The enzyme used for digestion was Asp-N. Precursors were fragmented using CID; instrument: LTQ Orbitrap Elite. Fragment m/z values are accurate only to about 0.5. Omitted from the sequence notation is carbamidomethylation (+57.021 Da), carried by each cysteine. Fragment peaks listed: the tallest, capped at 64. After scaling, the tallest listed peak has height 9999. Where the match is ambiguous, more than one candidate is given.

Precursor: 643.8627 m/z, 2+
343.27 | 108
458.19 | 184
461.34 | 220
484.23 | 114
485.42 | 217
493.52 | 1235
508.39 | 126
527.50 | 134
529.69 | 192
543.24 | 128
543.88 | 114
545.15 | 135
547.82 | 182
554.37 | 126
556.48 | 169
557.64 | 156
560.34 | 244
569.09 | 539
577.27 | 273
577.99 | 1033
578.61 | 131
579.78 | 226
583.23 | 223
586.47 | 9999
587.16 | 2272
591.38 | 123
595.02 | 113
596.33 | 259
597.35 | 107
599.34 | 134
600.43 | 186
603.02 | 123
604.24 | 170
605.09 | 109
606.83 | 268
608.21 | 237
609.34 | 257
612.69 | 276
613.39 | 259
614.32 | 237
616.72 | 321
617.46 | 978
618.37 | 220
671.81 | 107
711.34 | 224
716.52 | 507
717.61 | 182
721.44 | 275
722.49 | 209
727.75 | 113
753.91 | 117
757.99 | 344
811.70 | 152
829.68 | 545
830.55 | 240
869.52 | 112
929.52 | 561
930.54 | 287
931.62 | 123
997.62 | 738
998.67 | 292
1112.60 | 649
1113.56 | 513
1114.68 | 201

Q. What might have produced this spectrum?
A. {"DGERLVGVSAKR": "99%"}

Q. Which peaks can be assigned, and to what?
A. 461.34 y4; 560.34 y5; 617.46 y6; 716.52 y7; 829.68 y8; 493.52 y9^2+; 586.47 y11^2+; 1112.60 b11; 618.37 y6 iso1; 717.61 y7 iso1; 830.55 y8 iso1; 1113.56 b11 iso1

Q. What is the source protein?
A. Iron-sulfur cluster biogenesis chaperone, mitochondrial (ssc1, P22774), residues 93 to 104.